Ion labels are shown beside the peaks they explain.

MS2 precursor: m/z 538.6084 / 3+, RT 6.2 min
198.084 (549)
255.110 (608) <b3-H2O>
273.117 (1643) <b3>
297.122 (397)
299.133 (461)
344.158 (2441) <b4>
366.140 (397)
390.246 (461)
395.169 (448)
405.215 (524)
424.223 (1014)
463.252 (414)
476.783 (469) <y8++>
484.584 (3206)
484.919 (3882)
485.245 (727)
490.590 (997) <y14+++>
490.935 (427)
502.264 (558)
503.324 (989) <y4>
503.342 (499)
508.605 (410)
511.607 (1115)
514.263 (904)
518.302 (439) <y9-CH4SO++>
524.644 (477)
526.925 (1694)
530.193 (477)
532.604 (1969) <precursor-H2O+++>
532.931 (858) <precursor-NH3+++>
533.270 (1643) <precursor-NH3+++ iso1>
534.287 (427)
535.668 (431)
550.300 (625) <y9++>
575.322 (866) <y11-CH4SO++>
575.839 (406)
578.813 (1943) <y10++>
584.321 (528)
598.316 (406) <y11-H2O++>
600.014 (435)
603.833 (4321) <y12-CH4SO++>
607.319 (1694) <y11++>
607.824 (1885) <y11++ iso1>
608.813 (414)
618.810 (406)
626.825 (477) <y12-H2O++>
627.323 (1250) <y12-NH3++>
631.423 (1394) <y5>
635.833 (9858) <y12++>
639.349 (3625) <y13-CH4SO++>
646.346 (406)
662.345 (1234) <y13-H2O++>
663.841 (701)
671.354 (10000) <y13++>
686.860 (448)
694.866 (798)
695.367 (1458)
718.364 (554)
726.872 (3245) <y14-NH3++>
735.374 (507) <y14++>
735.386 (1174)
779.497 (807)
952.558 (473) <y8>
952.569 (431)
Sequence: GSQAGGGM[Oxidation]SSFKTRVK (0.99)
Monoisotopic mass: 1612.7991 Da | Share of listed intensity explained: 66% | Backbone bonds with an ion: 9 of 15 | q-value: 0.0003 | Source protein: Seminal vesicle secretory protein 5 (Svs5, P30933) | Position in protein: 102-117 | Organism: Mus musculus | Precursor neutral mass: 1612.803 Da

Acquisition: Sample: Mus musculus. Sample details: material: muscle; extract: endogenous peptide extract. No digest: the peptides were measured without adding a protease. Recorded on timsTOF HT.